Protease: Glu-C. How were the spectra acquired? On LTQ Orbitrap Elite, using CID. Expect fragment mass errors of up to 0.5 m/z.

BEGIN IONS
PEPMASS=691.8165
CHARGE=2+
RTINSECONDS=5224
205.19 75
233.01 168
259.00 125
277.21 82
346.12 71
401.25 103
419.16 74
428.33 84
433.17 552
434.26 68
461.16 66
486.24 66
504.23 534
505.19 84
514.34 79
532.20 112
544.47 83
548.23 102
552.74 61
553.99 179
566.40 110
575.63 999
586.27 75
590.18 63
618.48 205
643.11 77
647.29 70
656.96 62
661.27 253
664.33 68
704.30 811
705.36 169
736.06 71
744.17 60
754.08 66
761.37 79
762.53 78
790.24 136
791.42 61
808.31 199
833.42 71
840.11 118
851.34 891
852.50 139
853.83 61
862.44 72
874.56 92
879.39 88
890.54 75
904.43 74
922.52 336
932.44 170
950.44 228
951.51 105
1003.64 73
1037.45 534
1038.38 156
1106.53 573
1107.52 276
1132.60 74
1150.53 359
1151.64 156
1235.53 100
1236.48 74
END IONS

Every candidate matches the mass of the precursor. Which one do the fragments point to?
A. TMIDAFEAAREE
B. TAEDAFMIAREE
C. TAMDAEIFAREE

The answer is A.

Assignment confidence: 99%
Peak assignments: 575.63 [y10^2], 851.34 [y7], 704.30 [y6], 1106.53 [b10], 433.17 [y3], 504.23 [y4], 1037.45 [y9], 1150.53 [y10], 922.52 [y8], 1107.52 [b10+i], 661.27 [b6-H2O], 950.44 [b9], 618.48 [b11^2], 808.31 [b7], 553.99 [b10^2], 932.44 [b9-H2O], 705.36 [y6+i], 233.01 [b2], 1038.38 [y9+i], 1151.64 [y10+i], 852.50 [y7+i], 790.24 [b7-H2O], 259.00 [y2-H2O], 532.20 [b5], 951.51 [b9+i], 1235.53 [b11], 879.39 [b8], 505.19 [y4+i], 277.21 [y2], 514.34 [b5-H2O], 205.19 [a2], 1132.60 [y10-H2O], 1236.48 [b11+i], 904.43 [y8-H2O], 346.12 [b3], 833.42 [y7-H2O], 434.26 [y3+i], 461.16 [b4], 486.24 [y4-H2O], 791.42 [b7-H2O+i]